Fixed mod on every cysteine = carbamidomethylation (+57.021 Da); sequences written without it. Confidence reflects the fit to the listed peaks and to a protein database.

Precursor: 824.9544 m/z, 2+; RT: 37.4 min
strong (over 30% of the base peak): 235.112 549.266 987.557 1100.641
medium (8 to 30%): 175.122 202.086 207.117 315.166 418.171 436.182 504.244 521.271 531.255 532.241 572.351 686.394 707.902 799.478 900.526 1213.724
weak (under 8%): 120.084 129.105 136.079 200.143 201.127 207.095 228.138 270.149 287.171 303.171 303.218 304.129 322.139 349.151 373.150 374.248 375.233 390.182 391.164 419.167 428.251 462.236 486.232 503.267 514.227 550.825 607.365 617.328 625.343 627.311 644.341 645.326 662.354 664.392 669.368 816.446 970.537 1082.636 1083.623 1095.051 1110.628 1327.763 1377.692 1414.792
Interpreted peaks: y(3) = 374.248, y(5) = 572.351, y(6) = 686.394, y(7) = 799.478, y(8) = 900.526, y(9) = 987.557, y(10) = 1100.641, y(10)++ = 550.825, y(11) = 1213.724, y(11)++ = 607.365, y(12) = 1327.763, y(12)++ = 664.392, y(13) = 1414.792, y(13)++ = 707.902, b(3) = 322.139, b(4) = 436.182, b(5) = 549.266, b(6) = 662.354, y(6)-NH3 = 669.368, y(9)-NH3 = 970.537, y(10)-H2O = 1082.636, y(10)-NH3 = 1083.623, b(3)-H2O = 304.129, b(4)-H2O = 418.171, b(5)-H2O = 531.255, b(5)-NH3 = 532.241, b(6)-H2O = 644.341, b(6)-NH3 = 645.326, a(5) = 521.271, parent-NH3++ = 816.446, internal SNI = 315.166, internal FSN = 349.151, internal SNII = 428.251, internal FSNI = 462.236
Likeliest peptide: SFSNIISTLNPTAKR [99%]
Chemical formula: C72H121N21O23 | Monoisotopic mass: 1647.8944 Da | Error: -0.1 ppm | Share of listed intensity explained: 71% | Taxon: Homo sapiens | Precursor neutral mass: 1647.894 Da | Residues whose order the peaks leave open: S1-F2, P11-T12, A13-R15

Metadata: This one is from Homo sapiens. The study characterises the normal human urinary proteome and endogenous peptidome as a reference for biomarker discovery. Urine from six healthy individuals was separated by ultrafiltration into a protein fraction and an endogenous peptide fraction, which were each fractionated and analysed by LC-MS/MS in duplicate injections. Recorded for this sample: material: urine; clinical group: healthy; extract: protein fraction (ultrafiltration retentate, digested); fraction: fraction 6; method: LC-MS/MS, Q Exactive. Fragmentation type: HCD.